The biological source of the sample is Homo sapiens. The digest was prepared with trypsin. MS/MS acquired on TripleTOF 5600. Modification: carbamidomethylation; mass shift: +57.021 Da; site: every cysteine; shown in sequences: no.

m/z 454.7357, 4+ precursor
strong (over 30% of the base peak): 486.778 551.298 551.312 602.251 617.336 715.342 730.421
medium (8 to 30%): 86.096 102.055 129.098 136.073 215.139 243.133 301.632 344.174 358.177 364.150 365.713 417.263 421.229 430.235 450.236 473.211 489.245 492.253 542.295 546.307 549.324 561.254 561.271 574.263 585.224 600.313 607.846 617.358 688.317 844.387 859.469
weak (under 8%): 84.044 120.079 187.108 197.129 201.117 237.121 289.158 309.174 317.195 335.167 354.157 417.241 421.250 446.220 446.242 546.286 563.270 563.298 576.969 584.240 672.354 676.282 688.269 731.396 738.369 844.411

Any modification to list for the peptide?
None.

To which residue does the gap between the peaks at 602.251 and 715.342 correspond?
Gap 113.091: leucine or isoleucine (L/I), residue mass 113.084.

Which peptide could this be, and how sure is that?
#1 SNRDELELELAENRK | 99%

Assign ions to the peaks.
b5 (602.251), y8^2 (486.778), y9^2 (551.298), y5 (617.336), y6 (730.421), b6 (715.342), immonium L/I (86.096), internal EL (243.133), y7^2 (430.235), y9-18^2 (542.295), y7 (859.469), internal EL-28 (215.139), y6^2 (365.713), y4 (546.307), b4 (473.211), b7 (844.387), a5 (574.263), y3 (417.263), precursor-18^4 (450.236), y7-18^2 (421.229), b5-17 (585.224), immonium E (102.055), y10^2 (607.846), b5^2 (301.632), b3 (358.177), y5-17 (600.313), y14^3 (576.969), y11^2 (672.354), b5-18 (584.240), immonium E-18 (84.044), y5^2 (309.174)

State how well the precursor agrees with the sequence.
By calculation the m/z is 454.7353, which means an error of +0.8 ppm.

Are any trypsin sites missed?
The sequence shows 2: after R3 and R14.

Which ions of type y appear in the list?
y3, y4, y5, y6, y7, y8, y9, y10, y11 and y14.